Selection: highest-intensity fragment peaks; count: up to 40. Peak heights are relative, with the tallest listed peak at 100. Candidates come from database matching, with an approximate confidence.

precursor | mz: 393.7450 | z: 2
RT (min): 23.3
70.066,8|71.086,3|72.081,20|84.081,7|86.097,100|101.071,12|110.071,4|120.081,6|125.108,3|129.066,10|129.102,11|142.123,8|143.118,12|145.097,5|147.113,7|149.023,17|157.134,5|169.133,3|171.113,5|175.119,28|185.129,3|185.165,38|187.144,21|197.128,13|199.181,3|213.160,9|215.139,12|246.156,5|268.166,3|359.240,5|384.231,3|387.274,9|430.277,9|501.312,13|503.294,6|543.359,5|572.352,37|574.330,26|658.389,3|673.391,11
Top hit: LTAAAIAR
Assignment confidence: 99%
Runners-up: none in contention
Modified residues: none
Chemical formula: C34H63N11O10
Monoisotopic mass: 785.4759 Da
Precursor mass error: -0.6 ppm
Protein match: 3-hydroxyacyl-CoA dehydrogenase type II (Short-chain type dehydrogenase/reductase) (FRAAL3518, Q0RJZ9)
Residues: 125-132
Species: Frankia alni
Precursor neutral mass: 785.475 Da
Order not shown by the fragments: L1-T2
Annotated peaks:
- 86.097: immonium L/I
- 157.134: internal AI-CO
- 175.119: y1
- 185.129: internal AI
- 187.144: a2
- 197.128: b2-H2O
- 215.139: b2
- 246.156: y2
- 268.166: b3-H2O
- 359.240: y3
- 430.277: y4
- 501.312: y5
- 572.352: y6

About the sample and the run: The origin of the sample is Frankia alni. Experimental condition: strain: ACN14a. The protease here was trypsin. MS instrument: Q Exactive HF.